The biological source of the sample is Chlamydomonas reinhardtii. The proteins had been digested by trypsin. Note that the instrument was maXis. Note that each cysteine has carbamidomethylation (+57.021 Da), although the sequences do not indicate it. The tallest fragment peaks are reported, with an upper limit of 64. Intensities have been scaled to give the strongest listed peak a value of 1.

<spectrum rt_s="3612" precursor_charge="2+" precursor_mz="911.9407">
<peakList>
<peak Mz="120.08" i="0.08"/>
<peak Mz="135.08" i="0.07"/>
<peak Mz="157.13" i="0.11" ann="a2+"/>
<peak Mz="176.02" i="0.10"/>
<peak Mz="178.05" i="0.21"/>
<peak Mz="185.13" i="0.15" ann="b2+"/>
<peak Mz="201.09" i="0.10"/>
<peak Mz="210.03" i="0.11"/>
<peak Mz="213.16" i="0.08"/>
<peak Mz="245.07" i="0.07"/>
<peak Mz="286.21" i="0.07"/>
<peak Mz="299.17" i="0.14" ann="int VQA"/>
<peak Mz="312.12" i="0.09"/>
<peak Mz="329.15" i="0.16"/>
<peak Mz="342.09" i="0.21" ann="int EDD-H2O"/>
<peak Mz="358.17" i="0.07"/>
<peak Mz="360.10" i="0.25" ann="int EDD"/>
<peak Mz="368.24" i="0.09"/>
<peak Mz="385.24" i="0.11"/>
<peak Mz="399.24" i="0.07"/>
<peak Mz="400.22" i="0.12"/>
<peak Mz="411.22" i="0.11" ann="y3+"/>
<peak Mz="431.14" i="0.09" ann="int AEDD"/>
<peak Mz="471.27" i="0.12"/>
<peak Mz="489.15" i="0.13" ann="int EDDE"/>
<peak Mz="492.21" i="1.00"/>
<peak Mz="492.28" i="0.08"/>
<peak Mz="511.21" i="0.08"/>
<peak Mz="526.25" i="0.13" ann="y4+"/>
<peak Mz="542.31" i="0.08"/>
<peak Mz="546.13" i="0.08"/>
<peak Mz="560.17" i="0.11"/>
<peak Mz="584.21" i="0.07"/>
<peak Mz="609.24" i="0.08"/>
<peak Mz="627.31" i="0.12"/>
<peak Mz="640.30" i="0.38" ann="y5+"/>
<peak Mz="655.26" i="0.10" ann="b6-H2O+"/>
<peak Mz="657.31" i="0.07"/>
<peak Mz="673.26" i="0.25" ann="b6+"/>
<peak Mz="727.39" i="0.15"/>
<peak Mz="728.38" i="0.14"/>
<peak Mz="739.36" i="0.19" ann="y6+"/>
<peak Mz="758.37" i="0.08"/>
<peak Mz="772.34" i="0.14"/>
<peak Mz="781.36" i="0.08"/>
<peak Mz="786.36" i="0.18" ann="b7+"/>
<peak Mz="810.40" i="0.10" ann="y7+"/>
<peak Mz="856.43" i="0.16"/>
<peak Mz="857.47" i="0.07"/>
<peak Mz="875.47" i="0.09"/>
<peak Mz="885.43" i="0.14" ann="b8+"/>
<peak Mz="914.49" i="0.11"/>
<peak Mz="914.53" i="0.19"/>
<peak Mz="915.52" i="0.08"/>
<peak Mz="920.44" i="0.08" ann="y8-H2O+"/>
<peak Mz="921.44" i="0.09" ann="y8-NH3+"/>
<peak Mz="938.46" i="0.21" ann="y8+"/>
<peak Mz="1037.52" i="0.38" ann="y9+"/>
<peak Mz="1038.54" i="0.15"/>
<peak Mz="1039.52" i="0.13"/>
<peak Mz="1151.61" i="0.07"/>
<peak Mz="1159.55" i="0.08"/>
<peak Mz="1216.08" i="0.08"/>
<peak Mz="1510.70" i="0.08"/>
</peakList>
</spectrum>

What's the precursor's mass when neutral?
The m/z less the proton mass (1.00728), all multiplied by 2, is 1821.867 Da.

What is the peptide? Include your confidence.
IAEDDEIVQAVNDYTK
ID confidence: very strong

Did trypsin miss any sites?
Zero.